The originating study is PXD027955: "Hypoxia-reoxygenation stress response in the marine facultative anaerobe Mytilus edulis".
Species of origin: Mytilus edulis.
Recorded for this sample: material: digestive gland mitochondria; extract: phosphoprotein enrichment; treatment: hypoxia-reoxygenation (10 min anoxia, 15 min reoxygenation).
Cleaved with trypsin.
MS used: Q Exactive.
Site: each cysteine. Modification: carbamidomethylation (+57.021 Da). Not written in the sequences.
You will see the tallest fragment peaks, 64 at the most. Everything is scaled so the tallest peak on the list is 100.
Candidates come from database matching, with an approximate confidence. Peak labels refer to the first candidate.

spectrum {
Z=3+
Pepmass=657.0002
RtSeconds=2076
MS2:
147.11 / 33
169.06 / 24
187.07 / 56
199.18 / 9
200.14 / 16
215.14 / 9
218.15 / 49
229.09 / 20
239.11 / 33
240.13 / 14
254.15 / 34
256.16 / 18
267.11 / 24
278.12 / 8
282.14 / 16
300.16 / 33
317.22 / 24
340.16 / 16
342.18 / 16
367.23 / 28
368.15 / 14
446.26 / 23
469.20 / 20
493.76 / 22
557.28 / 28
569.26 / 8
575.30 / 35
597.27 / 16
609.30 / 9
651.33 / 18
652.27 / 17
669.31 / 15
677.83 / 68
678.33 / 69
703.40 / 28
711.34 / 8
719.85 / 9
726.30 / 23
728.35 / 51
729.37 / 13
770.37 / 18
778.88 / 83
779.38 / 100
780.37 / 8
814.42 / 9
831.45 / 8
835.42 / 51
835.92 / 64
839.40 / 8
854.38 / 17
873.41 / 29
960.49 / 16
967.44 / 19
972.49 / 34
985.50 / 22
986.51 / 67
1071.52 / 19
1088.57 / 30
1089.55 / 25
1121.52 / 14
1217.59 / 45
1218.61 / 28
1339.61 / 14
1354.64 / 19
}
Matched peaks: y1 = 147.11, y2 = 218.15, y3 = 317.22, y4 = 446.26, y5 = 575.30, y6 = 703.40, y7 = 831.45, y8 = 960.49, y9 = 1088.57, y10 = 1217.59, y10++ = 609.30, y11 = 1354.64, y11++ = 677.83, y12++ = 728.35, y13++ = 778.88, y14++ = 835.42, b2 = 187.07, b3 = 300.16, y2-H2O = 200.14, y5-H2O = 557.28, y7-NH3 = 814.42, y9-NH3 = 1071.52, y11-NH3++ = 669.31, y12-NH3++ = 719.85, y13-NH3++ = 770.37, b2-H2O = 169.06, b3-H2O = 282.14, b10-NH3 = 1121.52, parent-NH3+++ = 651.33, int IT = 215.14, int TH = 239.11, int HE = 267.11, int TTH = 340.16, int THE = 368.15, int TTHE = 469.20, y11++ iso1 = 678.33, y13++ iso1 = 779.38, y14++ iso1 = 835.92
Best hit: EGIITTHEQEQKEEVAK
Estimated confidence: 0.99
Formula: C83H137N23O32
Explained intensity: 69%
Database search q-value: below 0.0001
From protein: TRAP1 (MEDL_12079, A0A8S3QNR0)
Position in protein: 470-486